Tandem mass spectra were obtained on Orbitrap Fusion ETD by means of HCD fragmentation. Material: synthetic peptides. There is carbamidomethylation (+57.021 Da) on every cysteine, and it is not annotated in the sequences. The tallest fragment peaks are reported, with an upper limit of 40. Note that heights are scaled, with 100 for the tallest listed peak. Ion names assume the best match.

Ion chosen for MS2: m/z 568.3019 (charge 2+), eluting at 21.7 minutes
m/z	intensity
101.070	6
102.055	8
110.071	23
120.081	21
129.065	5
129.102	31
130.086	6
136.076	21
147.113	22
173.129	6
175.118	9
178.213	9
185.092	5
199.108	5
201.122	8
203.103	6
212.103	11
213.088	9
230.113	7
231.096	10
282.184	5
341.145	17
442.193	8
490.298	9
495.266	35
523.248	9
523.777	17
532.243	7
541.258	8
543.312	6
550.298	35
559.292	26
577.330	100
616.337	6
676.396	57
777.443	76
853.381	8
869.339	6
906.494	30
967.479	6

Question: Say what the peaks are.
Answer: y1 +R at 175.118, y4 +TTL at 490.298, y5 +S at 577.330, y6 +V at 676.396, y7 +T at 777.443, y8 +E at 906.494, b2 +AG at 129.065, b3 +T at 230.113, y9-H2O^2 at 495.266, y10-H2O^2 at 523.777, b3-H2O at 212.103, b4-H2O at 341.145, b5-H2O at 442.193, b6-H2O at 541.258, a2 at 101.070, int(TV-CO) at 173.129, int(TT-H2O) at 185.092, int(TV) at 201.122, int(TT) at 203.103, int(TE-H2O) at 213.088, int(TE) at 231.096, imm E at 102.055

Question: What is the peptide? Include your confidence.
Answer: AGTETVSTTLR 99%

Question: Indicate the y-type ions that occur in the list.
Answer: y1, y4, y5, y6, y7 and y8.